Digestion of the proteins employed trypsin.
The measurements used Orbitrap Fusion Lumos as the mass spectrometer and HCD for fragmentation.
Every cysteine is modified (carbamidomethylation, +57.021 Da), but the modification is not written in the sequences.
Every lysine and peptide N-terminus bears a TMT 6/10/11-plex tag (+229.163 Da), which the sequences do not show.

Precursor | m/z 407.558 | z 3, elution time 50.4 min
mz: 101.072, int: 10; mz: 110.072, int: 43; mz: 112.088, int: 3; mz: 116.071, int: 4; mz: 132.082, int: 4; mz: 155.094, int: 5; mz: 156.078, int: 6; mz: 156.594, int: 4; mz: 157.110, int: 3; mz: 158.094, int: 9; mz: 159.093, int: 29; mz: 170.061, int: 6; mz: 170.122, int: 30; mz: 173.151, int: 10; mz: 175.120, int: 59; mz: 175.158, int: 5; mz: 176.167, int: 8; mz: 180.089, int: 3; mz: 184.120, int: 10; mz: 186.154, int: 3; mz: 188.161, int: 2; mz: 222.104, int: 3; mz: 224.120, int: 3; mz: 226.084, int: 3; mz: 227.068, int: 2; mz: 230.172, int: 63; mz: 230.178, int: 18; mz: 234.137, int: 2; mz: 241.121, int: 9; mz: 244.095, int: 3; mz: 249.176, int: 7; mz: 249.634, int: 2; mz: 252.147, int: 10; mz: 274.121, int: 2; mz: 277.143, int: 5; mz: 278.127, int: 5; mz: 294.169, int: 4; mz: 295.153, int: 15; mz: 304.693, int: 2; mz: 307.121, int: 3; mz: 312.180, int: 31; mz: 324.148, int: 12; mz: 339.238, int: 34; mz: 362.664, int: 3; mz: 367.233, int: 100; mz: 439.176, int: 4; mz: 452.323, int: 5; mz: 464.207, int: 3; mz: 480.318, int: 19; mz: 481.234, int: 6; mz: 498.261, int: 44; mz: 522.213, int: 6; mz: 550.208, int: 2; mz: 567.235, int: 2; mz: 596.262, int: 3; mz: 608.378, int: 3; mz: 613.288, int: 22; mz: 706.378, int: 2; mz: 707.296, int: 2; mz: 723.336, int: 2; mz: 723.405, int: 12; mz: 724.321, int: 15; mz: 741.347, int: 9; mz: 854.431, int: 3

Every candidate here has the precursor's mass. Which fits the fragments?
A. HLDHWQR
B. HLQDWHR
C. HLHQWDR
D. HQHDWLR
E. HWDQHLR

Selected: B, HLQDWHR. Matched ions (b and y): 6 for A, 14 for B, 6 for C, 5 for D and 4 for E.

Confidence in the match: almost certain, 99%
Peak labels: 101.072 (imm Q), 110.072 (imm H), 112.088 (imm R-NH3), 156.594 (y2++), 157.110 (y1-H2O), 158.094 (y1-NH3), 159.093 (imm W), 175.120 (y1), 184.120 (b1++), 230.172 (tag ion), 241.121 (y3-NH3++), 244.095 (internal QD), 249.634 (y3++), 294.169 (y2-H2O), 295.153 (y2-NH3), 304.693 (b3++), 312.180 (y2), 324.148 (internal WH), 339.238 (a1), 362.664 (y5-NH3++), 367.233 (b1), 439.176 (internal DWH), 452.323 (a2), 480.318 (b2), 481.234 (y3-NH3), 498.261 (y3), 567.235 (internal QDWH), 596.262 (y4-NH3), 608.378 (b3), 613.288 (y4), 706.378 (b4-NH3), 723.336 (y5-H2O), 723.405 (b4), 724.321 (y5-NH3), 741.347 (y5), 854.431 (y6)